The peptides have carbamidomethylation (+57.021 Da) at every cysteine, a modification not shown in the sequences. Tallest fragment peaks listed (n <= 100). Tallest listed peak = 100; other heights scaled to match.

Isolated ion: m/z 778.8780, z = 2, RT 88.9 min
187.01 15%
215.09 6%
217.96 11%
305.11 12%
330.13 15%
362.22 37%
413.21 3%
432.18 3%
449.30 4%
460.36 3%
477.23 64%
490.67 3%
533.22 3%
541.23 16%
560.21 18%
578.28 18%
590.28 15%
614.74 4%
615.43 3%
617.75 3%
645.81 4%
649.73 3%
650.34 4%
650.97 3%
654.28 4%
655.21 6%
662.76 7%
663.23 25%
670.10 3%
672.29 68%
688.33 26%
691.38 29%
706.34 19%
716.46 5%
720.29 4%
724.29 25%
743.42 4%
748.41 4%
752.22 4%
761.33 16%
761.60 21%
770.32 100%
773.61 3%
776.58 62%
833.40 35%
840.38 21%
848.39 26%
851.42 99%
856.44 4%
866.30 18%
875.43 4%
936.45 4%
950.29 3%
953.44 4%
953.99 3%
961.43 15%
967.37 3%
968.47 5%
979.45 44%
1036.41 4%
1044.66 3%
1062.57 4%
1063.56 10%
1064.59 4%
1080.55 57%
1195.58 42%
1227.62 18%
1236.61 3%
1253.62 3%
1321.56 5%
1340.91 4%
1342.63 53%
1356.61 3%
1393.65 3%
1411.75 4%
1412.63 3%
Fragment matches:
mz,ion
305.11,y3
362.22,y4
590.28,y6
691.38,y7
851.42,y8
979.45,y9
1080.55,y10
541.23,y10^2
1227.62,y11
1342.63,y12
672.29,y12^2
215.09,b2
330.13,b3
578.28,b5
706.34,b6
866.30,b7
967.37,b8
1195.58,b10
961.43,y9-H2O
560.21,b5-H2O
688.33,b6-H2O
848.39,b7-H2O
1321.56,b12-H2O
1393.65,b13-NH3
187.01,a2
449.30,a4
477.23,y5 or b4
1063.56,b9-NH3 or y10-NH3
770.32,prec-H2O^2
Assignment: TIDFTQCTLDGSAK (99%)
Intensity explained: 70% | Cleavages seen: 9 of 13 | Protein: Uncharacterized protein (dsmv_0395, S7TQP3) | Residues: 50-63 | Order not fixed by the main ion series: T1-I2, L9-D10, S12-K14

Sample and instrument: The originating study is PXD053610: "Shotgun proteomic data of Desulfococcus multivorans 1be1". Species: Desulfococcus multivorans DSM 2059. Conditions of this sample: strain: 1be1 (DSM 2059); material: cells; extract: whole-cell lysate, tryptic digest (soluble proteins, shotgun). Digestion was done with trypsin. The spectra were recorded on Bruker Daltonics amaZon series. Fragment masses are of low resolution, good to about 0.5 m/z.